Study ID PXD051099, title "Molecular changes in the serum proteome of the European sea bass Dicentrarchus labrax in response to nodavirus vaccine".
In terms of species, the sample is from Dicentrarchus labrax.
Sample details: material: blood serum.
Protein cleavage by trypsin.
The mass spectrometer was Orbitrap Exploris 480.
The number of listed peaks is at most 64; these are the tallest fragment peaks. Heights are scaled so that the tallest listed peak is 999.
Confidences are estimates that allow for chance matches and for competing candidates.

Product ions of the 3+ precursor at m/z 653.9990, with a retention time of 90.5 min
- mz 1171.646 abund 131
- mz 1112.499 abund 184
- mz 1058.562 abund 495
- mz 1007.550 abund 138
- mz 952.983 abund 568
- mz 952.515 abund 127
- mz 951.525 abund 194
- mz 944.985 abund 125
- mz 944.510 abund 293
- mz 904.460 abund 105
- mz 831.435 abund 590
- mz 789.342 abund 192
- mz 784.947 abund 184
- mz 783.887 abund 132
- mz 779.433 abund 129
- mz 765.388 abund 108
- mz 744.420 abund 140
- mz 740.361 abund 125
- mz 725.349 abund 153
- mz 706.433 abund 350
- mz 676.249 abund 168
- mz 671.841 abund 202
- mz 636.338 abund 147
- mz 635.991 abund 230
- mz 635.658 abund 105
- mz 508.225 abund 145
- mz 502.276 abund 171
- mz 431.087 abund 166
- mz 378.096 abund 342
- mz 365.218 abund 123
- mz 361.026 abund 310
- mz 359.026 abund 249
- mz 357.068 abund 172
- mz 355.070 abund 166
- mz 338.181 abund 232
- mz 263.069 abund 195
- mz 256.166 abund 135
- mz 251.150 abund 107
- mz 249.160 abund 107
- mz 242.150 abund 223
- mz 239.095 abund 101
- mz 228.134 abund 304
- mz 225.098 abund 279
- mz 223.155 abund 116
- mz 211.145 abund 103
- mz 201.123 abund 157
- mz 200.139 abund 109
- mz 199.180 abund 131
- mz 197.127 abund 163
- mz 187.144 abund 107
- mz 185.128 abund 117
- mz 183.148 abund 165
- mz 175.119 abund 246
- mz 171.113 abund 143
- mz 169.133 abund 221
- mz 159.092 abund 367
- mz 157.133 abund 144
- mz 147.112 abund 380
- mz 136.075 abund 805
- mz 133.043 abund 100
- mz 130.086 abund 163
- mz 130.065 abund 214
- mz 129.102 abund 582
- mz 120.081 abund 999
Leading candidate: M[+15.9949]DDLAGGLINLSELHAFK
Certainty: almost certain, 99%
Also possible: none in contention
Mods: oxidation on M1; Molecular formula: C86H138N22O28S; Intensity explained: 37%; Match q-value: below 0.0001; Taxon: Dicentrarchus labrax; Precursor neutral mass: 1958.975 Da; Order not shown by the fragments: M1-D2, L4-L8, S12-L14, A16-F17
Ion assignments:
- mz 1171.646 abund 131 [y10]
- mz 1112.499 abund 184 [?]
- mz 1058.562 abund 495 [y9]
- mz 1007.550 abund 138 [?]
- mz 952.983 abund 568 [?]
- mz 952.515 abund 127 [?]
- mz 951.525 abund 194 [?]
- mz 944.985 abund 125 [?]
- mz 944.510 abund 293 [y8]
- mz 904.460 abund 105 [?]
- mz 831.435 abund 590 [y7]
- mz 789.342 abund 192 [b8]
- mz 784.947 abund 184 [?]
- mz 783.887 abund 132 [?]
- mz 779.433 abund 129 [?]
- mz 765.388 abund 108 [?]
- mz 744.420 abund 140 [?]
- mz 740.361 abund 125 [?]
- mz 725.349 abund 153 [b8-64]
- mz 706.433 abund 350 [?]
- mz 676.249 abund 168 [?]
- mz 671.841 abund 202 [?]
- mz 636.338 abund 147 [?]
- mz 635.991 abund 230 [?]
- mz 635.658 abund 105 [?]
- mz 508.225 abund 145 [?]
- mz 502.276 abund 171 [y4]
- mz 431.087 abund 166 [?]
- mz 378.096 abund 342 [b3]
- mz 365.218 abund 123 [y3]
- mz 361.026 abund 310 [?]
- mz 359.026 abund 249 [?]
- mz 357.068 abund 172 [?]
- mz 355.070 abund 166 [?]
- mz 338.181 abund 232 [?]
- mz 263.069 abund 195 [b2]
- mz 256.166 abund 135 [?]
- mz 251.150 abund 107 [?]
- mz 249.160 abund 107 [?]
- mz 242.150 abund 223 [internal-LAG]
- mz 239.095 abund 101 [?]
- mz 228.134 abund 304 [internal-GGL]
- mz 225.098 abund 279 [?]
- mz 223.155 abund 116 [?]
- mz 211.145 abund 103 [?]
- mz 201.123 abund 157 [?]
- mz 200.139 abund 109 [?]
- mz 199.180 abund 131 [?]
- mz 197.127 abund 163 [?]
- mz 187.144 abund 107 [?]
- mz 185.128 abund 117 [?]
- mz 183.148 abund 165 [?]
- mz 175.119 abund 246 [?]
- mz 171.113 abund 143 [?]
- mz 169.133 abund 221 [?]
- mz 159.092 abund 367 [?]
- mz 157.133 abund 144 [?]
- mz 147.112 abund 380 [y1]
- mz 136.075 abund 805 [?]
- mz 133.043 abund 100 [?]
- mz 130.086 abund 163 [y1-17]
- mz 130.065 abund 214 [?]
- mz 129.102 abund 582 [y1-18]
- mz 120.081 abund 999 [Imm-F]